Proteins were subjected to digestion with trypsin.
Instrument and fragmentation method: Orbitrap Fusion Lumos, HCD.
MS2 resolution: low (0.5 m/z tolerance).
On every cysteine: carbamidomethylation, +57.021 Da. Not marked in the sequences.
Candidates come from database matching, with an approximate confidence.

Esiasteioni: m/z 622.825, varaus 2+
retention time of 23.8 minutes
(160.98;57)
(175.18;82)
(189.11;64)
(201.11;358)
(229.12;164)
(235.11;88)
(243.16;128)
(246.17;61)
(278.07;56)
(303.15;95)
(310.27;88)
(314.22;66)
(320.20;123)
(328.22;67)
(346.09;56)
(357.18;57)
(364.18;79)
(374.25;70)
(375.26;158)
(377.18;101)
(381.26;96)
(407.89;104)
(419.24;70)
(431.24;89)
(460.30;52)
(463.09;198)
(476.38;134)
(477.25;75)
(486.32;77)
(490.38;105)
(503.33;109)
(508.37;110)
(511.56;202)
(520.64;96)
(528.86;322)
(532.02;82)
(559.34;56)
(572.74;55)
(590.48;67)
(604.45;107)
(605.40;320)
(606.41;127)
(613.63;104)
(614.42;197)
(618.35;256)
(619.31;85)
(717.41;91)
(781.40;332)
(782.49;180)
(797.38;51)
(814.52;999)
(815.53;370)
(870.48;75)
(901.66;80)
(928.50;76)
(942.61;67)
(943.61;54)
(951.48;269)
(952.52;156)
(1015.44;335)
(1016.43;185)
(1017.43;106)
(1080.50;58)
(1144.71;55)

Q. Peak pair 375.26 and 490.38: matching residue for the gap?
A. The spacing comes out at 115.12. That corresponds to aspartate (D), residue mass 115.03.

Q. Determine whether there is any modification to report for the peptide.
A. None.

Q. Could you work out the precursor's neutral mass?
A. 1243.635 Da, from (m/z − 1.00728) × 2.

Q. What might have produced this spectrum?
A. GMNQPVKDVTR
Match probability: 99%

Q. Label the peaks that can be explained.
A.
| m/z | ion |
|---|---|
| 814.52 | y7 |
| 815.53 | y7 M+1 |
| 528.86 | y9^2 |
| 951.48 | b9-H2O |
| 618.35 | y5 |
| 375.26 | y3 |
| 490.38 | y4 |
| 407.89 | y7^2 |
| 303.15 | b3 |
| 717.41 | y6 |
| 431.24 | b4 |
| 619.31 | y5 M+1 |
| 175.18 | y1 |
| 870.48 | b8 |
| 942.61 | y8 |
| 189.11 | b2 |
| 357.18 | y3-H2O |
| 160.98 | a2 |
| 797.38 | y7-NH3 |

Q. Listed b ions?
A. b2, b3, b4 and b8.

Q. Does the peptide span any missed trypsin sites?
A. The chain stayed uncut after K7, which makes 1.

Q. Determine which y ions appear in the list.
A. y1, y3, y4, y5, y6, y7, y8 and y9.